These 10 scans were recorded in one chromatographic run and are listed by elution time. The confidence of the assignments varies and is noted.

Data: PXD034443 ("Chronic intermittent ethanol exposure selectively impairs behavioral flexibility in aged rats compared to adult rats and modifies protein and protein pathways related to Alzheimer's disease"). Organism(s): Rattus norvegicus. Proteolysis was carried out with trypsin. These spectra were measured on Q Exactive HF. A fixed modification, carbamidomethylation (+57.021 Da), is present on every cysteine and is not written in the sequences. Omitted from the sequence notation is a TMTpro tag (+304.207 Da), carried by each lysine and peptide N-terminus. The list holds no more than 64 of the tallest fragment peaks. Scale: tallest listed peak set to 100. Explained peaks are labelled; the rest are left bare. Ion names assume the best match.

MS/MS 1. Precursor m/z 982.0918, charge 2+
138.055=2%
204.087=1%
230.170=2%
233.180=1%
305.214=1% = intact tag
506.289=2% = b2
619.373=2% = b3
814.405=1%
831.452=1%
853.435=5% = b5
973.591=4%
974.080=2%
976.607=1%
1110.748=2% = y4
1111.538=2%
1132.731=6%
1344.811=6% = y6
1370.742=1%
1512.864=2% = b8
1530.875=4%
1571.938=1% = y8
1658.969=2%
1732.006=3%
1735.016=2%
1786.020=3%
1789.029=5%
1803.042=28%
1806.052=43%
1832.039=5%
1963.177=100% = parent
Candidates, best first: {"SNLPDNLKK, carrying a sodium ion in place of a proton (+21.982 Da) at an undetermined site": "toss-up"}

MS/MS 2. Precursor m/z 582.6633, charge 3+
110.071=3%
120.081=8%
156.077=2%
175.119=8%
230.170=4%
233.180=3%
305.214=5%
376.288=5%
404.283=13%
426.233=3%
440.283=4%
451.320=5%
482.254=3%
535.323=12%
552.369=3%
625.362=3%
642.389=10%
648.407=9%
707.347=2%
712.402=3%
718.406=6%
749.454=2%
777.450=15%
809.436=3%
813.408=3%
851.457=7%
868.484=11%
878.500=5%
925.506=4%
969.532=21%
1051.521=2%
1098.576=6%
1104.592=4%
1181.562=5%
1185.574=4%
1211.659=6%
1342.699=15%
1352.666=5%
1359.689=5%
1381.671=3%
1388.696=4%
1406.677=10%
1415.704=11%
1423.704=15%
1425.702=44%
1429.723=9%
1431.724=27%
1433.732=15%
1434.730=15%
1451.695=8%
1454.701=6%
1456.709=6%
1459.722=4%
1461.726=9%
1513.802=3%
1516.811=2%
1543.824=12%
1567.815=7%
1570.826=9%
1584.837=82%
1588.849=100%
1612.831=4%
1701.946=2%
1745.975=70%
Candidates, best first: no peptide assigned

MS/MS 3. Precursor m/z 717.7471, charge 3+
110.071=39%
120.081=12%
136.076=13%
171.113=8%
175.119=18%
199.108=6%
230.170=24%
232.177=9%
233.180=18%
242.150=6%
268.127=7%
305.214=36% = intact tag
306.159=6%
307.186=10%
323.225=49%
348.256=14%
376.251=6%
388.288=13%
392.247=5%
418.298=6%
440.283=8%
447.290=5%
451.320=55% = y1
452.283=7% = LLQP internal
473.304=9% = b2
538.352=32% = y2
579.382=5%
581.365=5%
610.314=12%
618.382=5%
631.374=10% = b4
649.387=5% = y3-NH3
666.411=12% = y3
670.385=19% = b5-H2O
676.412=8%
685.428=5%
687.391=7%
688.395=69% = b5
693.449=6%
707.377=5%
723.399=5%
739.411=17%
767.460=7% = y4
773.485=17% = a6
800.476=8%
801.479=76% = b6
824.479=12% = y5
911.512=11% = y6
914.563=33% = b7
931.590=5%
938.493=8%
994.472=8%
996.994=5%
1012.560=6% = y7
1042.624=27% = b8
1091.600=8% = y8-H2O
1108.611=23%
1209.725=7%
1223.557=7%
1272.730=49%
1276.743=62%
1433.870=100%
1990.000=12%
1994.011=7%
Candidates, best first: {"PAGTGLLQPTSGTQSK": "near certain"}
Mass error: +0.1 ppm

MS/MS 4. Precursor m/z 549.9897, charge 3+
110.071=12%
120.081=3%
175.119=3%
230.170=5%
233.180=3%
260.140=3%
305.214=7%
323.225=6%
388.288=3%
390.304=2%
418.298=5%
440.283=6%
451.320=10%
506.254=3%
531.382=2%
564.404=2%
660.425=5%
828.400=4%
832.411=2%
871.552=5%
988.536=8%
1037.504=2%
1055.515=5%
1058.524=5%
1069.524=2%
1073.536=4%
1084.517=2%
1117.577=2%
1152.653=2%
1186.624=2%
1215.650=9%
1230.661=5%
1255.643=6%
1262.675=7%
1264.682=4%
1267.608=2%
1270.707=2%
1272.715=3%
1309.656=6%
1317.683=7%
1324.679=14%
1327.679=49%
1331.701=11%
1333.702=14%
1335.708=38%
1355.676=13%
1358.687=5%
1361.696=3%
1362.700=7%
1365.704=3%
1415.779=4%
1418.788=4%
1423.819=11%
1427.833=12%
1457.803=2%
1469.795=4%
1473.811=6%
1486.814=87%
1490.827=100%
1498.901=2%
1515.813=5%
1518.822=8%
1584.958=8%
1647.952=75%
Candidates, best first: unassigned

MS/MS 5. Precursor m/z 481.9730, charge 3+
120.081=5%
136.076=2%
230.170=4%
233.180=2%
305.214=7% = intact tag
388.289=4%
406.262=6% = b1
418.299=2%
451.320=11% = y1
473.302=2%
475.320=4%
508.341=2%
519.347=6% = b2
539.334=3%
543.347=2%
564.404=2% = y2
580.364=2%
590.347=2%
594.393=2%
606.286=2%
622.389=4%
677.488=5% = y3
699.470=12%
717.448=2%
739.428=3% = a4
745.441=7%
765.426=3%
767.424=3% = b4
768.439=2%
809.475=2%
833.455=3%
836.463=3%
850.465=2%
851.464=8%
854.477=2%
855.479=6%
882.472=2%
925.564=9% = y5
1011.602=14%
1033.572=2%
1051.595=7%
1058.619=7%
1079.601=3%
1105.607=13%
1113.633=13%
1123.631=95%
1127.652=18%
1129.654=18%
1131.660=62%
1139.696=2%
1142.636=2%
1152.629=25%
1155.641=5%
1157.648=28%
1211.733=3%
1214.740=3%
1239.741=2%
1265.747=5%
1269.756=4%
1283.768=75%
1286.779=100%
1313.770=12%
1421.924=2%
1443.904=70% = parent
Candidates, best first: {"TIPELLK with a sodium ion in place of a proton (+21.982 Da) (unlocalised)": "long shot", "TLPELLK plus a sodium ion in place of a proton (+21.982 Da), site not determined": "long shot"}
Mass alone cannot separate the I and L versions.

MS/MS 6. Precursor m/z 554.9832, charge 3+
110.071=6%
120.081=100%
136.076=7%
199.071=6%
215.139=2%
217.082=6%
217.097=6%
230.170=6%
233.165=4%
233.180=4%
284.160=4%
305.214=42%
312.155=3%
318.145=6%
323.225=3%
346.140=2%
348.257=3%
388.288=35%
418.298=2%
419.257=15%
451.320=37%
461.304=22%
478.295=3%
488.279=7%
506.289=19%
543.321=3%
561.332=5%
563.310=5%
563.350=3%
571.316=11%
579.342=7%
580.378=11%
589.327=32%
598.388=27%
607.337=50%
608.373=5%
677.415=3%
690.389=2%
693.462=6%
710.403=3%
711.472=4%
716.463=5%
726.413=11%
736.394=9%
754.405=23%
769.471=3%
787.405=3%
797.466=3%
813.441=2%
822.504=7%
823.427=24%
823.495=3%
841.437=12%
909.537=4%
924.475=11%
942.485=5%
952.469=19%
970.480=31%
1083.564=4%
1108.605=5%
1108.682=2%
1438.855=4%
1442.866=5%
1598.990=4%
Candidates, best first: not identified

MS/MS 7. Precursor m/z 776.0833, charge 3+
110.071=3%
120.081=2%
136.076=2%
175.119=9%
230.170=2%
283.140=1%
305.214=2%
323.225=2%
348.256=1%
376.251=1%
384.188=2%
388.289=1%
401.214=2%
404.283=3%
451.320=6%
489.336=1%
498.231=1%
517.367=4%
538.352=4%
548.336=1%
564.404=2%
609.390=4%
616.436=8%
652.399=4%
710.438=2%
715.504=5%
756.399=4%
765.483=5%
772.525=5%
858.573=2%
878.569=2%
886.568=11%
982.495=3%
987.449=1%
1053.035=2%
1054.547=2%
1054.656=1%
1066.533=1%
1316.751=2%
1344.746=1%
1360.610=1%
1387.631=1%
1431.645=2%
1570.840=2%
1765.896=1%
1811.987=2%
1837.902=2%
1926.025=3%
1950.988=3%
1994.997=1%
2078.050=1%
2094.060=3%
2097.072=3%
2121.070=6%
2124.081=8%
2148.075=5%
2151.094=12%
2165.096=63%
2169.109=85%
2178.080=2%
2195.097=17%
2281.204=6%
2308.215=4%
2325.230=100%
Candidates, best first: unidentified

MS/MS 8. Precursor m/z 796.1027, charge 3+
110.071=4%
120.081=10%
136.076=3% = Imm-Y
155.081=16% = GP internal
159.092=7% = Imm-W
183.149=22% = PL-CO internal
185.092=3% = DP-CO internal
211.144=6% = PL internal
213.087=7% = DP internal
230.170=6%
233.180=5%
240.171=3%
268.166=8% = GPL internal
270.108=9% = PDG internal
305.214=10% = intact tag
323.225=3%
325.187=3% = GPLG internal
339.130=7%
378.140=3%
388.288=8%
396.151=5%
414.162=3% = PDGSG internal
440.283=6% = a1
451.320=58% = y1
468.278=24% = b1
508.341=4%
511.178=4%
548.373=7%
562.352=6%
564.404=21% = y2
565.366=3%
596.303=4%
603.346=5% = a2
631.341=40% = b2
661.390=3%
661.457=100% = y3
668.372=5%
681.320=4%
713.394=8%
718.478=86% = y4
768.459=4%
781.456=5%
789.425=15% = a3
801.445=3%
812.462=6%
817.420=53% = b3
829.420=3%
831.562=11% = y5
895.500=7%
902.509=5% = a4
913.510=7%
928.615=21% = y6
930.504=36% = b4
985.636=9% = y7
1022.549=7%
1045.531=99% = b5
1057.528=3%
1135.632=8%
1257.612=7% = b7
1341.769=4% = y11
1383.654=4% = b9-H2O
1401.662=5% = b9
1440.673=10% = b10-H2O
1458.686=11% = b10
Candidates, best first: {"YYWIDPDGSGPLGPLK": "near certain"}
Mass error: -0.1 ppm

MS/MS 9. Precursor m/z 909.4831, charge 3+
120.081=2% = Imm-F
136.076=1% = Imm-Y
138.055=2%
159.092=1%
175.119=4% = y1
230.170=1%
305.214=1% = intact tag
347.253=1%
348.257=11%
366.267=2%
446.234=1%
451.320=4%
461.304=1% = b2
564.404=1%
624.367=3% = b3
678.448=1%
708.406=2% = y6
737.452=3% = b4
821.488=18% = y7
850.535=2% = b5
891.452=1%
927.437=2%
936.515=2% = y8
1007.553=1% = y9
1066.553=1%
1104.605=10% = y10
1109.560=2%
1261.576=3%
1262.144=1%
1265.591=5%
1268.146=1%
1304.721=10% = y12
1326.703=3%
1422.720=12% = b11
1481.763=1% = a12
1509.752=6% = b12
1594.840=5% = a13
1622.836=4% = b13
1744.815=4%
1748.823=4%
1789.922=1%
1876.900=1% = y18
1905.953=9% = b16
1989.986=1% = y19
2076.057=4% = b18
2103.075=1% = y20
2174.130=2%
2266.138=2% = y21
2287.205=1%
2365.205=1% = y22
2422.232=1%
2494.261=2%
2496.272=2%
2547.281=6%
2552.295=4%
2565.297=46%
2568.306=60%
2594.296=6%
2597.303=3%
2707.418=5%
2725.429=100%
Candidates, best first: {"GVYIIGSSGFDSIPADLGVLYTR with a sodium ion in place of a proton (+21.982 Da); the site is not settled": "very likely"}

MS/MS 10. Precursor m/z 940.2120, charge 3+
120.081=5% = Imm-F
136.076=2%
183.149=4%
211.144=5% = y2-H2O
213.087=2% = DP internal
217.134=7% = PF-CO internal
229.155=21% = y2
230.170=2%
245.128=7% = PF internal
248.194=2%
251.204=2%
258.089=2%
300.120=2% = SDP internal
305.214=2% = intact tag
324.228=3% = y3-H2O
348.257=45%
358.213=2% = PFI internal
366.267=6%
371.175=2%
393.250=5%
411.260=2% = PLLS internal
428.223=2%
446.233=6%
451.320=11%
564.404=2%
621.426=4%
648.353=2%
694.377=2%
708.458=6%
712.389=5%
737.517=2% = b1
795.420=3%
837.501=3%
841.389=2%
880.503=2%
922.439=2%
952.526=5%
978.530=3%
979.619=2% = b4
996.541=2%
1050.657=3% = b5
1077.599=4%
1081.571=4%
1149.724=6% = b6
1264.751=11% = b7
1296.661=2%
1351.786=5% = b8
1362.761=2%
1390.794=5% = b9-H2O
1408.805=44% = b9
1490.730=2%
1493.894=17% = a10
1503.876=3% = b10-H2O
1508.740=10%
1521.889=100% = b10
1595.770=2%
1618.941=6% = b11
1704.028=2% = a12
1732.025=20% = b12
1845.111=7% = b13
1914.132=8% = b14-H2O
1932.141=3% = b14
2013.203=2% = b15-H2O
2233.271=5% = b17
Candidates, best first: {"KGGQAVDSGIPLLSVSDPFIPL": "near certain"}
Mass error: +0.2 ppm